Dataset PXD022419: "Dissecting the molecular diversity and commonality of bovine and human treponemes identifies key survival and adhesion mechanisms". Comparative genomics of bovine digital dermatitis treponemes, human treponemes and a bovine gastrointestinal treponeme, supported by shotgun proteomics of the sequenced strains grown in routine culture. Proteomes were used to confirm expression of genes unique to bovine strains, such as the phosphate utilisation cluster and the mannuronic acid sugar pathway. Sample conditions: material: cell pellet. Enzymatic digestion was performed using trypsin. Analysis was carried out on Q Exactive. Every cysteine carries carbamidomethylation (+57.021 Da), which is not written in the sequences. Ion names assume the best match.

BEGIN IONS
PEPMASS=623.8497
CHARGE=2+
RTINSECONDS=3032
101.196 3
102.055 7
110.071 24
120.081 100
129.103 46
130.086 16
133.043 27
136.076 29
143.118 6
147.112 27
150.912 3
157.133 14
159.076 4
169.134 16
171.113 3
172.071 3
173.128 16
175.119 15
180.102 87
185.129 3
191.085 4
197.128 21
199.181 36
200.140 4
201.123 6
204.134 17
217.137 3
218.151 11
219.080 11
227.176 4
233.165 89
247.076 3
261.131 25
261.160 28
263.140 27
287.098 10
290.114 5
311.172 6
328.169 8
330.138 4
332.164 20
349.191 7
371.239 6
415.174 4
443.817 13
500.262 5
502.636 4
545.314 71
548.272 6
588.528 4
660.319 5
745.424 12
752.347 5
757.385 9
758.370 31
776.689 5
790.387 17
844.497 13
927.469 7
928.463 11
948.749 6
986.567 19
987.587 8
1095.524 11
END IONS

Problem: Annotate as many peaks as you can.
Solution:
147.112,y1
218.151,y2
349.191,y3
545.314,y5
745.424,y7
844.497,y8
986.567,y10
261.131,b2
332.164,b3
129.103,y1-18
130.086,y1-17
200.140,y2-18
201.123,y2-17
197.128,b2-64
328.169,internal-PVM

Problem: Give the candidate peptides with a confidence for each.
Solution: IM[+15.9949]AAVSIPVMAK (confident)

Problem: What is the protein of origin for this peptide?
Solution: Pyridoxal 5'-phosphate synthase subunit PdxS (pdxS, A0A0B7GZH6, Treponema phagedenis), residues 64 to 75.

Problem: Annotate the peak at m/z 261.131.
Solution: m/z 261.131 = b2; the first 2 residues (IM), charge 1+.

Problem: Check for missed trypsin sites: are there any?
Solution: Missed cleavages: none.

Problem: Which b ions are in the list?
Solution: b2 and b3.